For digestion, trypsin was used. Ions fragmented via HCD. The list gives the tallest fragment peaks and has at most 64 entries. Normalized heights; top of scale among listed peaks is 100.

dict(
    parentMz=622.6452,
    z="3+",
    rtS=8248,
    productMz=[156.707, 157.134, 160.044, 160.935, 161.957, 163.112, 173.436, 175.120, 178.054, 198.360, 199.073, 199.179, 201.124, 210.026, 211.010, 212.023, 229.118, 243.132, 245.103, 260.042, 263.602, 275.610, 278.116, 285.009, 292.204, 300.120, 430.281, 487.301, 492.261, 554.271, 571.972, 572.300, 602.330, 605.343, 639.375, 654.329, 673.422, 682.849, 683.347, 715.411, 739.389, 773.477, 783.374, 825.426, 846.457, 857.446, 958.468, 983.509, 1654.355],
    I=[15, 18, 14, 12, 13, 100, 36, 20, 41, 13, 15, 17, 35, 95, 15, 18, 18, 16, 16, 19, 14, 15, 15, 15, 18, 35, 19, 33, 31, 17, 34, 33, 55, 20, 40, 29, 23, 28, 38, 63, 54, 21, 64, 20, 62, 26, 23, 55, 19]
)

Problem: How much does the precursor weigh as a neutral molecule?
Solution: The expression (m/z − 1.00728) × 3 evaluates to 1864.914 Da.

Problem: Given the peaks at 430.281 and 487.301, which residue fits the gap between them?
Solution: Measured gap 57.020 versus residue mass 57.021: a match to glycine (G).

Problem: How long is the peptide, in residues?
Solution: It contains 17 residues.

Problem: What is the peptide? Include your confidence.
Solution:
1) DTTALSFFHMLN[+0.9840]GAALR: 99%

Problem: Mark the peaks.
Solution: {"y1+": 175.120, "b2-H2O+": 199.073, "b3-H2O+": 300.120, "y4+": 430.281, "y5+": 487.301, "y9++": 492.261, "y6+": 602.330, "y12++": 682.849, "y12++ M+1": 683.347, "y7+": 715.411, "y13++": 739.389, "y15++": 825.426, "y8+": 846.457, "y9+": 983.509}

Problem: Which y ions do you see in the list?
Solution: y1, y4, y5, y6, y7, y8, y9, y12, y13 and y15.

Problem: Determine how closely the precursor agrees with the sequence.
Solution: Error -0.2 ppm vs. calculated m/z 622.6453.

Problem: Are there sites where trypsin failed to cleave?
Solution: No missed cleavages.

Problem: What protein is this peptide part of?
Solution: Leucine-rich PPR motif-containing protein, mitochondrial (LRPPRC, P42704), residues 783 to 799.